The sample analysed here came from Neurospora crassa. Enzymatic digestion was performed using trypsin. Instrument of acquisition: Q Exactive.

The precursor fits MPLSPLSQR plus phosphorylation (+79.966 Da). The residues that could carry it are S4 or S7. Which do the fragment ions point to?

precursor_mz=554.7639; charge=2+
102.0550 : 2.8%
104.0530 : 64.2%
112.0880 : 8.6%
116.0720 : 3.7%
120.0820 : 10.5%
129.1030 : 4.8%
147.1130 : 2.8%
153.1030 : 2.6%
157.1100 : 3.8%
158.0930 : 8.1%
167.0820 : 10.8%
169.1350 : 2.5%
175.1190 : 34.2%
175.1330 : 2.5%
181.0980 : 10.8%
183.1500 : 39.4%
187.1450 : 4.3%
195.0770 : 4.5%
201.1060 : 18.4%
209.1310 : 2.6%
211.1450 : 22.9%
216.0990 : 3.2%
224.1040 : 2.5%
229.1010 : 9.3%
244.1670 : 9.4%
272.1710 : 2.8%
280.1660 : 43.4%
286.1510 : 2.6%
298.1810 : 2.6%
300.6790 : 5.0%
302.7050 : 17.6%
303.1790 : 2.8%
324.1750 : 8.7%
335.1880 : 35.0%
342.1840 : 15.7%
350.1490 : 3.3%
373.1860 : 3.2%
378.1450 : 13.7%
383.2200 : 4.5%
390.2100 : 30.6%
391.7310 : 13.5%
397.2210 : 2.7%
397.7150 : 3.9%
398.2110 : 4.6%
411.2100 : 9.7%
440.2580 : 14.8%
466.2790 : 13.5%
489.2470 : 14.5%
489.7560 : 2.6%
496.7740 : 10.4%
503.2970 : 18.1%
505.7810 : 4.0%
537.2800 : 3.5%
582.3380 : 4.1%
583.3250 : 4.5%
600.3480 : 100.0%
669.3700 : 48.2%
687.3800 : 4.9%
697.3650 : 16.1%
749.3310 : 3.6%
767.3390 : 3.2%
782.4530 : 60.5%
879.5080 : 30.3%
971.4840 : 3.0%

Modification at S4 explains y3 at 390.2100, y4 at 503.2970 and y5 at 600.3480; modification at S7 does not. Answer: S4 (MPLS[+79.9663]PLSQR).

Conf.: 99%
Fragment annotation: 175.1190 (y1) | 303.1790 (y2) | 390.2100 (y3) | 503.2970 (y4) | 600.3480 (y5) | 300.6790 (y5²⁺) | 767.3390 (y6) | 489.2470 (y8²⁺) | 229.1010 (b2) | 342.1840 (b3) | 157.1100 (y1-H2O) | 158.0930 (y1-NH3) | 286.1510 (y2-NH3) | 373.1860 (y3-NH3) | 582.3380 (y5-H2O) | 583.3250 (y5-NH3) | 669.3700 (y6-H3PO4) | 749.3310 (y6-H2O) | 335.1880 (y6-H3PO4²⁺) | 782.4530 (y7-H3PO4) | 391.7310 (y7-H3PO4²⁺) | 879.5080 (y8-H3PO4) | 440.2580 (y8-H3PO4²⁺) | 324.1750 (b3-H2O) | 411.2100 (b4-H3PO4) | 201.1060 (a2) | 505.7810 (prec-H3PO4²⁺) | 183.1500 (int. PL-CO) | 211.1450 (int. PL) | 216.0990 (int. SQ) | 378.1450 (int. PLS[+79.9663]) | 104.0530 (Imm-M) | 112.0880 (Imm-R-NH3)